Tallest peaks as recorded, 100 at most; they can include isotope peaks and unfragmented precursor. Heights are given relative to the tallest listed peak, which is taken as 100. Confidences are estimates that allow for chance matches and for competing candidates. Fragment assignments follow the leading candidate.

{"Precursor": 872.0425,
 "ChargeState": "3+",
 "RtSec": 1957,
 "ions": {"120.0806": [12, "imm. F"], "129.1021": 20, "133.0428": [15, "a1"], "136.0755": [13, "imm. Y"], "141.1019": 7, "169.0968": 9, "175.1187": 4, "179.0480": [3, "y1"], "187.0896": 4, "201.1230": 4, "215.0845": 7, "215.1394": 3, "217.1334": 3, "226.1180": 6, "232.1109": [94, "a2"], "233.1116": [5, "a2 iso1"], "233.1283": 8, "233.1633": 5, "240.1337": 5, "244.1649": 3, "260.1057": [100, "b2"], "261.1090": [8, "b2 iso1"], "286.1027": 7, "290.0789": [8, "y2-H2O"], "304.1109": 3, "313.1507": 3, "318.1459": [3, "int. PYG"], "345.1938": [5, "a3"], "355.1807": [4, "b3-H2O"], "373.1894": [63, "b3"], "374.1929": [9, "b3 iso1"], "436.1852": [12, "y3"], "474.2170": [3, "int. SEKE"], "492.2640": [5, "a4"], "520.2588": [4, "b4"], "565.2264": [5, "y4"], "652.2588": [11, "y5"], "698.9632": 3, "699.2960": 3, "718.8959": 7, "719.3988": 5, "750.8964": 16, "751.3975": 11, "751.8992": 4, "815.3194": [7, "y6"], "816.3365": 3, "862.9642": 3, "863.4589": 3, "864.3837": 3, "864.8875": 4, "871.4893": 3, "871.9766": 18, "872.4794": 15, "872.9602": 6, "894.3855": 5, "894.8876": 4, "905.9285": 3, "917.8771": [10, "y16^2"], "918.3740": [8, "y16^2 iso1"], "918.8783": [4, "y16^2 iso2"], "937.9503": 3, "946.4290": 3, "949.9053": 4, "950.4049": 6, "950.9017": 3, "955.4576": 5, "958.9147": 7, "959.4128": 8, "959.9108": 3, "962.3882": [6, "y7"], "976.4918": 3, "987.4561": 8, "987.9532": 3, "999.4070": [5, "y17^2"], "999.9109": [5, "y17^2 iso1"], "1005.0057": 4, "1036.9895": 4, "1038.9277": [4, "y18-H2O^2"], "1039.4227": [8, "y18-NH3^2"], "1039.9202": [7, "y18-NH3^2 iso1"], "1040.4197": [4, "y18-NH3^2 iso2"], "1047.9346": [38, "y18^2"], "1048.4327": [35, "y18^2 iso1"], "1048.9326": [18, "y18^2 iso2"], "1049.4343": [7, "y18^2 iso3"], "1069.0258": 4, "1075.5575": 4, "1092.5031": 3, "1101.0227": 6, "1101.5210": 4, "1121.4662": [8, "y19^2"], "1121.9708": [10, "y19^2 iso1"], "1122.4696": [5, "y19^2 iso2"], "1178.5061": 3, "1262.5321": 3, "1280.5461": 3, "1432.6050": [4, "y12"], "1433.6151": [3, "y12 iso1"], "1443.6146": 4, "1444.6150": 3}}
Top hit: C[Carbamidomethyl]VLFPYGGC[Carbamidomethyl]QGNGNKFYSEKEC[Carbamidomethyl]
Match confidence: 99%
Modified residues: carbamidomethylation on C1, carbamidomethylation on C9 and carbamidomethylation on C22
Molecular formula: C113H164N30O36S3
Mass error: -1.1 ppm
Share of listed intensity explained: 64%
From protein: Protein AMBP (AMBP, P02760)
Protein positions: 312-333
Organism: Homo sapiens
Observed mass: 2613.106 Da
Residues the ladder does not order: C1-V2, G7-Q10, G11-K15, K20-E21

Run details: Source organism: Homo sapiens. The study characterises the normal human urinary proteome and endogenous peptidome as a reference for biomarker discovery. Urine from six healthy individuals was separated by ultrafiltration into a protein fraction and an endogenous peptide fraction, which were each fractionated and analysed by LC-MS/MS in duplicate injections. The sample: material: urine; clinical group: healthy; extract: protein fraction (ultrafiltration retentate, digested); fraction: fraction 6; method: LC-MS/MS, Q Exactive. The fragmentation method was HCD.